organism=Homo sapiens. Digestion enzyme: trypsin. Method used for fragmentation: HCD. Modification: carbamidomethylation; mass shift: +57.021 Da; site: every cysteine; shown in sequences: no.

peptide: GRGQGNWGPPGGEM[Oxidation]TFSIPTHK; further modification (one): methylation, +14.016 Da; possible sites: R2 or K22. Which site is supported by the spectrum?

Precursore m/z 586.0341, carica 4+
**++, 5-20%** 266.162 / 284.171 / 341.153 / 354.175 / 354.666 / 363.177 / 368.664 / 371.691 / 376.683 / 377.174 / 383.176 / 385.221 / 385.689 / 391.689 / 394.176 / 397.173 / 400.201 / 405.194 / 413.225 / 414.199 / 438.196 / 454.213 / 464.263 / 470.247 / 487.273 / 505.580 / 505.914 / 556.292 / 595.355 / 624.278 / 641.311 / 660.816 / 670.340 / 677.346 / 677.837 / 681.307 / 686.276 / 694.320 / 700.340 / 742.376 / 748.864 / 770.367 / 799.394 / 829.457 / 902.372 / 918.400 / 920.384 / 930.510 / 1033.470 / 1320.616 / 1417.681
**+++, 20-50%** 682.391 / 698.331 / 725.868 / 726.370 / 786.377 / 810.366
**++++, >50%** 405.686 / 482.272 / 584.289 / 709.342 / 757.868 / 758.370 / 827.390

Agreement with y4 at 482.272, y13^2 at 709.342 and y14^2 at 757.868 is found for R2 but not for K22. So it is R2: GR[Methyl]GQGNWGPPGGEM[Oxidation]TFSIPTHK.

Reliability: 99%
Labelled peaks:
y2-H2O	266.162
y2	284.171
b7-H2O^2	376.683
b7-NH3^2	377.174
y3	385.221
b7^2	385.689
b8-H2O^2	405.194
b8-NH3^2	405.686
b4	413.225
b8^2	414.199
internal PPGGE	438.196
b9-NH3^2	454.213
y4-H2O	464.263
b5	470.247
y4	482.272
y14^3	505.580
y14^3 M+1	505.914
a6	556.292
b6	584.289
y5	595.355
b13-NH3^2	624.278
y12^2	660.816
y13-CH4SO^2	677.346
y6	682.391
y13-H2O^2	700.340
y13^2	709.342
y14-CH4SO^2	725.868
y14-CH4SO^2 M+1	726.370
a7	742.376
y14-H2O^2	748.864
y14^2	757.868
y14^2 M+1	758.370
b7	770.367
y15^2	786.377
a8	799.394
b8-NH3	810.366
b8	827.390
y7	829.457
y8	930.510
y12	1320.616
y13	1417.681